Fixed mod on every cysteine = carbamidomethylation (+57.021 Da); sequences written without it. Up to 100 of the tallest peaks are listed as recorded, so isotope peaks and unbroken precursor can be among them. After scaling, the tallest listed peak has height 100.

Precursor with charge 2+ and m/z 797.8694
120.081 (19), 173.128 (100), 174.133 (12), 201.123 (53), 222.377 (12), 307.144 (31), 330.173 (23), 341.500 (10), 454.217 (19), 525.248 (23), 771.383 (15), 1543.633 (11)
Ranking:
1. SLEMAEYFVAFCK	very likely, 90%
Modified residues: only the fixed ones; Formula: C73H107N15O21S2; Bonds covered: 4 of 12; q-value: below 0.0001; Protein match: LicD3 protein (licD3, A0A0H2UQH6); Protein's organism: Streptococcus pneumoniae
Explained peaks: 120.08 F immonium, 173.13 a2+, 174.13 a2+ isotope, 201.12 b2+, 307.14 y2+, 525.25 y4+, 771.38 y6+

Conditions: Organism: Streptococcus pneumoniae TIGR4. Sample conditions: strain: TIGR4; material: purified 70S ribosome; genotype: wild type; extract: in-gel trypsin digest, three gel slices. Enzyme: trypsin. The measurements were made on Q Exactive HF.